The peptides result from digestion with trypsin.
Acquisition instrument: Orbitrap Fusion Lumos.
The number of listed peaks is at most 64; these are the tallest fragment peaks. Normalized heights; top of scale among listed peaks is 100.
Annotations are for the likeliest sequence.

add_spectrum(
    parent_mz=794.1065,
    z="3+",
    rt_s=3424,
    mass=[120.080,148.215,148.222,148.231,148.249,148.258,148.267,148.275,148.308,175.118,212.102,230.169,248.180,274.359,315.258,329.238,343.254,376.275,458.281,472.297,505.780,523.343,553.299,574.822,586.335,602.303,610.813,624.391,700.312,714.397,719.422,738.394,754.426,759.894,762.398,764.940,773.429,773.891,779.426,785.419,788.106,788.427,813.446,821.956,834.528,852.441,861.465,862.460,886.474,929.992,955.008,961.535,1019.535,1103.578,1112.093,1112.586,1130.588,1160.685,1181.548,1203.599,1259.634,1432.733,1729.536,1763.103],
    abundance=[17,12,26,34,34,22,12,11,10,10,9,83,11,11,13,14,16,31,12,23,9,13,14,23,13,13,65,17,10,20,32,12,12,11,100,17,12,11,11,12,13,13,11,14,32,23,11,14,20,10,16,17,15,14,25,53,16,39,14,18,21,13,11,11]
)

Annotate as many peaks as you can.
120.080 = F immonium, 230.169 = cleaved tag, 315.258 = a_1, 343.254 = b_1, 376.275 = y_1, 472.297 = b_2, 523.343 = y_2, 553.299 = b_7++, 602.303 = b_8-NH3++, 610.813 = b_8++, 624.391 = y_3, 738.394 = b_4, 764.940 = y_11++, 773.891 = b_11++, 788.106 = p-H2O+++, 788.427 = p-NH3+++, 813.446 = y_12-NH3++, 821.956 = y_12++, 834.528 = y_5, 852.441 = b_5, 886.474 = y_13++, 955.008 = y_14++, 1019.535 = y_15++, 1160.685 = y_8, 1203.599 = b_8-NH3

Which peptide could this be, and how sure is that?
[+229.1629]-LEHENPRDPQTPLTFK[+229.1629]
Reliability: secure
Other contenders: none in contention

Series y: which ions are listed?
y1, y2, y3, y5, y8, y11, y12, y13, y14 and y15.

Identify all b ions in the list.
b1, b2, b4, b5, b7, b8 and b11.

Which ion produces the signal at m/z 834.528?
It is y_5 at m/z 834.528: the last 5 residues (PLTFK), charge 1+.

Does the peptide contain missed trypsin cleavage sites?
Yes, 1: after R7.